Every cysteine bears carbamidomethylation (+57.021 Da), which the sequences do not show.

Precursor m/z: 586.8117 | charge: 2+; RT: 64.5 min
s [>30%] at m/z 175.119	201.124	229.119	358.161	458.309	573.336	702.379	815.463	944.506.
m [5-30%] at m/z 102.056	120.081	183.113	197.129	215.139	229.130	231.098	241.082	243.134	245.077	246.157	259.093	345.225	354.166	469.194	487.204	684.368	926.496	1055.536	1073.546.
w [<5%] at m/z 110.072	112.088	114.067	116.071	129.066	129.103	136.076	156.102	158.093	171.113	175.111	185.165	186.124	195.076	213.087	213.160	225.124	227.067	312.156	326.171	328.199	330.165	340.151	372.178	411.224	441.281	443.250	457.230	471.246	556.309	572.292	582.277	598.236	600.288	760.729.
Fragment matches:
y1 175.12
y2 246.16
y3 345.23
y4 458.31
y5 573.34
y6 702.38
y7 815.46
y8 944.51
y9 1073.55
b2 229.12
b3 358.16
b4 471.25
b5 600.29
y1-NH3 158.09
y2-NH3 229.13
y3-NH3 328.20
y4-NH3 441.28
y5-NH3 556.31
y6-H2O 684.37
y8-H2O 926.50
y9-H2O 1055.54
b3-H2O 340.15
b5-H2O 582.28
a2 201.12
a3 330.17
a4 443.25
a5 572.29
VA internal 171.11
LV-CO internal 185.17
LV internal 213.16
EI-CO internal 215.14
EI-H2O internal 225.12
ED-H2O internal 227.07
EE-CO internal 231.10
EE-H2O internal 241.08
EI internal 243.13
ED internal 245.08
EE internal 259.09
EEI-H2O internal 354.17
EEI internal 372.18
EDLV internal 457.23
EIED internal 487.20
E immonium 102.06
R-NH3 immonium 112.09
Matches:
1) VEEIEDLVAR (very high, 99%)
Modified residues: none | Formula: C50H85N13O19 | Theoretical neutral mass: 1171.6085 Da | Precursor mass error: +0.3 ppm | Matched intensity: 91% | Cleavages seen: 9 of 9 | Protein: Dolichyl-diphosphooligosaccharide--protein glycosyltransferase subunit 2 (RPN2, P04844) | Location: 181-190 | Protein's organism: Homo sapiens | Observed mass: 1171.609 Da

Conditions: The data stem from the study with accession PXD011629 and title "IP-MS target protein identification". Monoclonal antibodies were used to immunoprecipitate their target proteins from cell culture extracts, maize or zebrafish tissue lysates. The specific bands, identified by comparison with a negative antibody control on SDS-PAGE and Western blot, were excised and analysed by LC-MS/MS to identify the antigen. The sample: material: SDS-PAGE gel band of immunoprecipitate; treatment: immunoprecipitation with monoclonal antibody; extract: antibody pull-down, in-gel digest. Cleaved with trypsin. The data were collected using HCD fragmentation.